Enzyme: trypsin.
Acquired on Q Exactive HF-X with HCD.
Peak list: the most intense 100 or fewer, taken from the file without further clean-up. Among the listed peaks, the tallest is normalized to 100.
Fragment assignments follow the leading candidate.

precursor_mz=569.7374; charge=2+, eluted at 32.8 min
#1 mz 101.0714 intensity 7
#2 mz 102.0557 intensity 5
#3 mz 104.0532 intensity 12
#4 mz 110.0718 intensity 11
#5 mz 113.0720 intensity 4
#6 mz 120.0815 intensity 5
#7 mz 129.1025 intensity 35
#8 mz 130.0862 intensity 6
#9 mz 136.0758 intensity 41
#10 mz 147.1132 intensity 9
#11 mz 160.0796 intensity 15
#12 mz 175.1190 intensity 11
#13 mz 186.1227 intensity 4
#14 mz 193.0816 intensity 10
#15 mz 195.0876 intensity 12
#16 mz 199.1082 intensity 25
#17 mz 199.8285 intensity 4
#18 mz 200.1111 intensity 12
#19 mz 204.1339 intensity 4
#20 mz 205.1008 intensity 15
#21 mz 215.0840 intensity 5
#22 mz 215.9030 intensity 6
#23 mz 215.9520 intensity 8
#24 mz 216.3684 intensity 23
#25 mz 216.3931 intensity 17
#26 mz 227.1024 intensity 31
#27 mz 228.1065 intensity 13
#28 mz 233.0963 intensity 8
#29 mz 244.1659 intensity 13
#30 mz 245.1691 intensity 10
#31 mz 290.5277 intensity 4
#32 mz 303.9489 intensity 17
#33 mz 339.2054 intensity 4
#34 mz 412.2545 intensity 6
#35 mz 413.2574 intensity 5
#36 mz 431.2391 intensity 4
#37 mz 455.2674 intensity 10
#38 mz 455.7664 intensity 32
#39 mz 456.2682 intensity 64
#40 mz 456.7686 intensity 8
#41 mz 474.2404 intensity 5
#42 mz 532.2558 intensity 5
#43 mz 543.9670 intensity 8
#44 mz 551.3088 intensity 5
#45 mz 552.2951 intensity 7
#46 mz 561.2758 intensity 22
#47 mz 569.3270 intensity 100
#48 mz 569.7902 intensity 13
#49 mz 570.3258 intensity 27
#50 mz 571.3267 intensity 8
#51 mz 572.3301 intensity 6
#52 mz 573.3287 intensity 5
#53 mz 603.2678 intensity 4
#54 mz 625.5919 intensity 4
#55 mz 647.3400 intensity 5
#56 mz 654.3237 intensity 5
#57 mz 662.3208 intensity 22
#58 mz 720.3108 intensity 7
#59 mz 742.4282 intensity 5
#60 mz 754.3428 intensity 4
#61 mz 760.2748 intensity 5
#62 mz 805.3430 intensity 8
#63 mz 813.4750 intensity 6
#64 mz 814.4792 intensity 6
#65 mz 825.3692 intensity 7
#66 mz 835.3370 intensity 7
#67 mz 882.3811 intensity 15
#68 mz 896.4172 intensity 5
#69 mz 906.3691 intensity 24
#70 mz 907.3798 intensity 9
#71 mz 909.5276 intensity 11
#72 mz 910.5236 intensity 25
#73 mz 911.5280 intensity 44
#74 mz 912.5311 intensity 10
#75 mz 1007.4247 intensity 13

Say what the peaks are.
102.0557 [imm E] | 104.0532 [imm M] | 110.0718 [imm H] | 120.0815 [imm F] | 129.1025 [y1-H2O+] | 130.0862 [y1-NH3+] | 147.1132 [y1+] | 205.1008 [a2+] | 215.0840 [b2-H2O+] | 233.0963 [b2+] | 431.2391 [y3+] | 720.3108 [y5+] | 835.3370 [y6+] | 906.3691 [y7+] | 907.3798 [y7+ M+1] | 1007.4247 [y8+]

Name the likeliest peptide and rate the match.
MTADC(+57.02)EHFK
Confidence: very strong, 99%
Lower-ranked matches: none

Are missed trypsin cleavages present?
No.

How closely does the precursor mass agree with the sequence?
The deviation from the calculated m/z of 569.7364 is +1.7 ppm.

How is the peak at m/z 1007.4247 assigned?
Ion y8+ is the peak at m/z 1007.4247: the last 8 residues (TADCEHFK), charge 1+.